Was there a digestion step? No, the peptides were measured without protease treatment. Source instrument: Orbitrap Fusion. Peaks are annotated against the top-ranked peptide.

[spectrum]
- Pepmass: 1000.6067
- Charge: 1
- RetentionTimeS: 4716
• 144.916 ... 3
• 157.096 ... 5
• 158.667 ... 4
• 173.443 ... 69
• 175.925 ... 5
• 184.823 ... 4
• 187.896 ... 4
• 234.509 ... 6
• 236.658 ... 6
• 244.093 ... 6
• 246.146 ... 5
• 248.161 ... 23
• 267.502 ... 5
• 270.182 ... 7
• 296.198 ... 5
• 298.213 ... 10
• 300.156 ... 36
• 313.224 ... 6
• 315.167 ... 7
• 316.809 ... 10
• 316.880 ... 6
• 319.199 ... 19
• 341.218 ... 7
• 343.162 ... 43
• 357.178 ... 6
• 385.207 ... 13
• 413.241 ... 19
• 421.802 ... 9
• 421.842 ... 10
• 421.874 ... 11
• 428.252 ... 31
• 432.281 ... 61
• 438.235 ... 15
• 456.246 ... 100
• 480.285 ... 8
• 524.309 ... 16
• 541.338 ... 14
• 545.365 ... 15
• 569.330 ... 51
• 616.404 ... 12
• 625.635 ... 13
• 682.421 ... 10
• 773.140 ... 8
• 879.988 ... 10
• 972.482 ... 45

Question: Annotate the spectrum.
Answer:
y2 +TK	248.161
y3 +A	319.199
y4 +L	432.281
y5 +I	545.365
y6 +A	616.404
b2 +GV	157.096
b3 +L	270.182
b4 +D	385.207
b5 +A	456.246
b6 +I	569.330
b7 +L	682.421
b5-H2O	438.235
a5	428.252
a6	541.338
int(AIL)	298.213
int(LDA)	300.156
int(LDAI)	413.241

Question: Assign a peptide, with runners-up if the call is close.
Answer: GVLDAILATK - 0.99

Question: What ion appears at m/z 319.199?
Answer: The peak at m/z 319.199 is the ion y3, which here means the last 3 residues (ATK), charge 1+.

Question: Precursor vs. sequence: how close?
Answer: The mass error is +3.0 ppm, as the calculated m/z is 1000.6037.

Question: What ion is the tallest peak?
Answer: m/z 456.246 is labelled b5, which refers to the first 5 residues (GVLDA), charge 1+.